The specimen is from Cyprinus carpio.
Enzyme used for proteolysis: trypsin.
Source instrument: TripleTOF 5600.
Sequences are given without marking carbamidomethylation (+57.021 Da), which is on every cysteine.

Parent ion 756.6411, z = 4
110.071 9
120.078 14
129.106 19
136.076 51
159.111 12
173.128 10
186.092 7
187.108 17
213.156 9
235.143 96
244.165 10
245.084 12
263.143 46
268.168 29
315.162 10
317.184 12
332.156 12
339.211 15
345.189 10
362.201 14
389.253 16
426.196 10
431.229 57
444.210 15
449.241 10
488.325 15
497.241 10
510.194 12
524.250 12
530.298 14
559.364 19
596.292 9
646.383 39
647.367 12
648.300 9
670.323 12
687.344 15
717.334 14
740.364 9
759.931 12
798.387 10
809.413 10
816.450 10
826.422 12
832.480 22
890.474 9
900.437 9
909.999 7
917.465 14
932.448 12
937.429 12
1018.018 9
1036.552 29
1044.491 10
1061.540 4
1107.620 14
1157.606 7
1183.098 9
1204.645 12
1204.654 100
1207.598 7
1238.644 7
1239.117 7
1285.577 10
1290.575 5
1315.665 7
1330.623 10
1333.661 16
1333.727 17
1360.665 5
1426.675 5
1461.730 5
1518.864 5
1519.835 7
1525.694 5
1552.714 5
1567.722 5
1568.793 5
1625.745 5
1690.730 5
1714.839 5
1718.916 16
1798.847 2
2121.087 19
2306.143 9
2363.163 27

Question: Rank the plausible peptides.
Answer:
1. YVVSVLGGQSTDVAEGKEPAGFWSAVGGKK [98%]

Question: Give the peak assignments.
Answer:
imm F: 120.078
imm Y: 136.076
int VS: 187.108
a2: 235.143
b2: 263.143
b3: 362.201
y4: 389.253
b4-18: 431.229
int EGKE: 444.210
b4: 449.241
y5: 488.325
b5-18: 530.298
y6: 559.364
y7: 646.383
y8: 832.480
y10: 1036.552
y11: 1107.620
y12: 1204.645
y25^2: 1238.644
y13-18: 1315.665
y17: 1718.916
y21: 2121.087
y23: 2306.143
y24: 2363.163

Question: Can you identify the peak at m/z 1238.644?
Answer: m/z 1238.644 is due to y25^2, that is, the last 25 residues (LGGQSTDVAEGKEPAGFWSAVGGKK), charge 2+.